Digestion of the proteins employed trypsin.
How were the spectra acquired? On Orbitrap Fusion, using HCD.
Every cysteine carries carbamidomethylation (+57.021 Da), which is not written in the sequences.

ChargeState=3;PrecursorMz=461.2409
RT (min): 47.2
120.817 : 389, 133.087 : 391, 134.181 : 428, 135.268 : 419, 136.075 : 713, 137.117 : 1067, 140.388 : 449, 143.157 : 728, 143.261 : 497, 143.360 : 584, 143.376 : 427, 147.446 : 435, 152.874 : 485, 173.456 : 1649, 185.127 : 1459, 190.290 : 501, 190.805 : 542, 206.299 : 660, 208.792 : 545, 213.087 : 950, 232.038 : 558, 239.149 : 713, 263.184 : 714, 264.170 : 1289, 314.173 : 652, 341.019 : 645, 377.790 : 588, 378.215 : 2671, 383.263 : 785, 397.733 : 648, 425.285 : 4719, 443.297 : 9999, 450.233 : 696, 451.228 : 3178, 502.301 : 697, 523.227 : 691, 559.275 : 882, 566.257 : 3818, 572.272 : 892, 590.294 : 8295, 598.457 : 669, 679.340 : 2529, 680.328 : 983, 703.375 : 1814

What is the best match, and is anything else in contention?
R[+10.0083]PNPDILDHER[+10.0083]
Match confidence: high

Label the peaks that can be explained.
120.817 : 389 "unassigned", 133.087 : 391 "unassigned", 134.181 : 428 "unassigned", 135.268 : 419 "unassigned", 136.075 : 713 "unassigned", 137.117 : 1067 "unassigned", 140.388 : 449 "unassigned", 143.157 : 728 "unassigned", 143.261 : 497 "unassigned", 143.360 : 584 "unassigned", 143.376 : 427 "unassigned", 147.446 : 435 "unassigned", 152.874 : 485 "unassigned", 173.456 : 1649 "unassigned", 185.127 : 1459 "y(1)", 190.290 : 501 "unassigned", 190.805 : 542 "unassigned", 206.299 : 660 "unassigned", 208.792 : 545 "unassigned", 213.087 : 950 "PD internal", 232.038 : 558 "unassigned", 239.149 : 713 "unassigned", 263.184 : 714 "unassigned", 264.170 : 1289 "b(2)", 314.173 : 652 "y(2)", 341.019 : 645 "unassigned", 377.790 : 588 "unassigned", 378.215 : 2671 "b(3)", 383.263 : 785 "unassigned", 397.733 : 648 "unassigned", 425.285 : 4719 "unassigned", 443.297 : 9999 "unassigned", 450.233 : 696 "unassigned", 451.228 : 3178 "y(3)", 502.301 : 697 "unassigned", 523.227 : 691 "unassigned", 559.275 : 882 "unassigned", 566.257 : 3818 "y(4)", 572.272 : 892 "b(5)-H2O", 590.294 : 8295 "b(5)", 598.457 : 669 "unassigned", 679.340 : 2529 "y(5)", 680.328 : 983 "unassigned", 703.375 : 1814 "b(6)"

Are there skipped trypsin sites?
Count: 0.